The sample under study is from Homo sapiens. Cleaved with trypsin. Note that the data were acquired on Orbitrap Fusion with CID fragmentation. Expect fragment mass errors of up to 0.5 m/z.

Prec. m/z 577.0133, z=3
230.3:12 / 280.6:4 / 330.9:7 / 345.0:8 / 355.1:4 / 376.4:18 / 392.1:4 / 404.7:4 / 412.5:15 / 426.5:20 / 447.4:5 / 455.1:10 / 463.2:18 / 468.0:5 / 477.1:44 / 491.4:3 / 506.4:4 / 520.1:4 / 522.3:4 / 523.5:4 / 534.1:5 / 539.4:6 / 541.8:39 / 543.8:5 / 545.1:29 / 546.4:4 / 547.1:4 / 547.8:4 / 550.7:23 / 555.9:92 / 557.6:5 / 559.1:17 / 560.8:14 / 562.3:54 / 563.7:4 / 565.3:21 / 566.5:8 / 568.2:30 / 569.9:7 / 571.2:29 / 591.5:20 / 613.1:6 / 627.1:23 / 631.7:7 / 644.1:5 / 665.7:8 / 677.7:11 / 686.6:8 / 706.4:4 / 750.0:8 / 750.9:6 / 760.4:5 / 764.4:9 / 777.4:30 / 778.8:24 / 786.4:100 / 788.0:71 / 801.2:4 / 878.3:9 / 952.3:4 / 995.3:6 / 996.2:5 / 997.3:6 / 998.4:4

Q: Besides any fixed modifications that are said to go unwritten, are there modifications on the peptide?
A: Yep: a TMT 6/10/11-plex tag on the N-terminus, a TMT 6/10/11-plex tag on K1 and a TMT 6/10/11-plex tag on K8.

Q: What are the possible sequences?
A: (tmt)-K(tmt)TYTWNTK(tmt)
Estimated confidence: very high, 99%

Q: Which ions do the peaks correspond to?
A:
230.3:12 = n/a / 280.6:4 = n/a / 330.9:7 = n/a / 345.0:8 = n/a / 355.1:4 = n/a / 376.4:18 = y1 / 392.1:4 = n/a / 404.7:4 = n/a / 412.5:15 = n/a / 426.5:20 = b3++ / 447.4:5 = n/a / 455.1:10 = n/a / 463.2:18 = n/a / 468.0:5 = n/a / 477.1:44 = b4++ / 491.4:3 = n/a / 506.4:4 = n/a / 520.1:4 = n/a / 522.3:4 = n/a / 523.5:4 = n/a / 534.1:5 = n/a / 539.4:6 = n/a / 541.8:39 = n/a / 543.8:5 = n/a / 545.1:29 = n/a / 546.4:4 = n/a / 547.1:4 = n/a / 547.8:4 = n/a / 550.7:23 = n/a / 555.9:92 = n/a / 557.6:5 = n/a / 559.1:17 = n/a / 560.8:14 = b5-H2O++ / 562.3:54 = n/a / 563.7:4 = n/a / 565.3:21 = n/a / 566.5:8 = n/a / 568.2:30 = n/a / 569.9:7 = b5++ / 571.2:29 = precursor-H2O+++ / 591.5:20 = y3 / 613.1:6 = n/a / 627.1:23 = b6++ / 631.7:7 = n/a / 644.1:5 = n/a / 665.7:8 = n/a / 677.7:11 = b7++ / 686.6:8 = n/a / 706.4:4 = n/a / 750.0:8 = n/a / 750.9:6 = n/a / 760.4:5 = n/a / 764.4:9 = n/a / 777.4:30 = y4 / 778.8:24 = n/a / 786.4:100 = n/a / 788.0:71 = n/a / 801.2:4 = n/a / 878.3:9 = y5 / 952.3:4 = n/a / 995.3:6 = n/a / 996.2:5 = n/a / 997.3:6 = n/a / 998.4:4 = n/a

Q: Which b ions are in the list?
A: b3, b4, b5, b6 and b7.

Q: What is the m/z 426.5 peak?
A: The peak at m/z 426.5 is assigned to b3++, which represents the first 3 residues (KTY), charge 2+.